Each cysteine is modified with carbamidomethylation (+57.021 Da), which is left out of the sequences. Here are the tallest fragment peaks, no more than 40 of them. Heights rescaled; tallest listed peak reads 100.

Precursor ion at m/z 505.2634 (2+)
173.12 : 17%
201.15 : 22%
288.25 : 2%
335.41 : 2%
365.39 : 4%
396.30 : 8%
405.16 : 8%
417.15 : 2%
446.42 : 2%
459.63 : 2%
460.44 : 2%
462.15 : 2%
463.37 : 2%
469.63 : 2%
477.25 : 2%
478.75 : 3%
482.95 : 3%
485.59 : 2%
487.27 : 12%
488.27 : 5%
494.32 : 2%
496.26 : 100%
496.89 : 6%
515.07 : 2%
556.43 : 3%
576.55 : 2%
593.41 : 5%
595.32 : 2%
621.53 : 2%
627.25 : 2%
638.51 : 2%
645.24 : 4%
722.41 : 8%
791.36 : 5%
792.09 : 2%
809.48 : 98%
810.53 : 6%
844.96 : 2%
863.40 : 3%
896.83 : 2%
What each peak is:
365.39,y3+ +FAK
593.41,y5+ +EV
722.41,y6+ +E
809.48,y7+ +S
405.16,y7++
201.15,b2+ +SL
288.25,b3+ +S
417.15,b4+ +E
645.24,b6+ +EV
863.40,b8+ +FA
791.36,y7-H2O+
396.30,y7-H2O++
627.25,b6-H2O+
173.12,a2+
496.26,precursor-H2O++
810.53,y7+ M+1
Match: SLSEEVFAK
How sure: 99%
Mods: none
Molecular formula: C45H72N10O16
Monoisotopic mass: 1008.5128 Da
Share of listed intensity explained: 82%
Backbone bonds with an ion: 5 of 8
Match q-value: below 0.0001

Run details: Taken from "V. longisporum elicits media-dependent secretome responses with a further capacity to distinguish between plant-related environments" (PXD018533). Species of origin: Verticillium longisporum. Experimental condition: strain: Vl43; material: culture supernatant (exoproteome); medium: simulated xylem medium; time: 4 days in test medium after 4 days pre-culture. The protease here was trypsin. For these measurements the instrument was LTQ Orbitrap Velos and fragmentation was done by CID. Expect fragment mass errors of up to 0.5 m/z.